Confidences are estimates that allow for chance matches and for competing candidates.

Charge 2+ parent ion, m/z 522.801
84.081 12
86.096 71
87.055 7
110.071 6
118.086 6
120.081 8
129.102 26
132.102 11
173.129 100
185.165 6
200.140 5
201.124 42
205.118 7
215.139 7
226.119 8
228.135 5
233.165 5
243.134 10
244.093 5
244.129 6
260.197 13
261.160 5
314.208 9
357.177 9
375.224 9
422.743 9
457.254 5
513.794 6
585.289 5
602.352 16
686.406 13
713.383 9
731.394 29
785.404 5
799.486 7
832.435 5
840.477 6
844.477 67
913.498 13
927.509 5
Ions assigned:
* 132.102 = y1 +L
* 260.197 = y2 +K
* 375.224 = y3 +D
* 602.352 = y5 +NL
* 731.394 = y6 +E
* 844.477 = y7 +L
* 422.743 = y7²⁺
* 201.124 = b2 +SL
* 314.208 = b3 +L
* 785.404 = b7
* 913.498 = b8 +K
* 457.254 = b8²⁺
* 713.383 = y6-H2O
* 173.129 = a2
* 513.794 = parent-H2O²⁺
* 200.140 = internal-NL-CO
* 215.139 = internal-LE-CO
* 228.135 = internal-NL
* 243.134 = internal-LE
* 244.093 = internal-EN
* 244.129 = internal-DK
* 357.177 = internal-LEN
* 84.081 = K-NH3 immonium
* 86.096 = L/I immonium
* 87.055 = N immonium
Sequence: SLLENLDKL - firm, 98%
Calculated mass: 1043.5863 Da
Backbone bonds with an ion: 6 of 8
From protein: Protein transport protein Sec24B (SEC24B, O95487)
Location: 702-710
Organism: Homo sapiens

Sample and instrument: Derived from Homo sapiens. Experimental condition: run type: fraction series; strain: SK-N-MC expressing HLA-A*02:01; material: cells; health: Ewing sarcoma; treatment: interferon gamma; dose: 100 IU/mL; time: 24 h; extract: HLA class I peptides (bb7.2 immunoprecipitation); fraction: 1. No protease was added before measurement. The spectra come from Orbitrap Fusion, and fragmentation was by HCD.